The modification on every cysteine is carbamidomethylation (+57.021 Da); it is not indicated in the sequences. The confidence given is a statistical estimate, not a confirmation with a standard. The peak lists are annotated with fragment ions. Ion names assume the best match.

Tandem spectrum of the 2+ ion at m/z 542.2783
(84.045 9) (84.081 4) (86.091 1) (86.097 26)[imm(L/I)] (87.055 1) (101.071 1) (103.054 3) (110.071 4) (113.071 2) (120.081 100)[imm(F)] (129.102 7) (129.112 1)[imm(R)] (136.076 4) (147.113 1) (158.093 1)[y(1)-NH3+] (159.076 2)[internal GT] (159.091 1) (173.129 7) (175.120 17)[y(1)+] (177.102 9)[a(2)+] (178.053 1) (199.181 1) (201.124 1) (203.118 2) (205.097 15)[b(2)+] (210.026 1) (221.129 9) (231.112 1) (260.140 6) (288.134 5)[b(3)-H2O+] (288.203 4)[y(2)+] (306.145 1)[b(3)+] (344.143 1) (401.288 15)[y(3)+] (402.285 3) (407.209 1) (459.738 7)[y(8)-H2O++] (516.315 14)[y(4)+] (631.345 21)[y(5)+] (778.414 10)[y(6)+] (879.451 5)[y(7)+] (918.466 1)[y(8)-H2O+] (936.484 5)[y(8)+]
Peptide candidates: {"FGTFDDLIR": "99%"}
Molecular formula: C50H74N12O15 | Theoretical neutral mass: 1082.5397 Da | Precursor mass error: +2.2 ppm | Intensity explained: 77% | Backbone bonds with an ion: 8 of 8 | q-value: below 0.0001 | Neutral mass: 1082.542 Da | Residues the ladder does not order: none

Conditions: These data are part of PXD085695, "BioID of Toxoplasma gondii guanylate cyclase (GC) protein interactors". Species of origin: Toxoplasma gondii RH. The study looks for proteins that interact with the Toxoplasma gondii guanylate cyclase (GC) complex using BioID proximity labeling. Tachyzoites expressing endogenously tagged GC-BirA-3HA and parental untagged tachyzoites were labeled with biotin, and biotinylated proteins were captured on streptavidin beads and identified by LC-MS/MS, with two biological replicates per line. Protease for the digest: trypsin. Acquired on Q Exactive.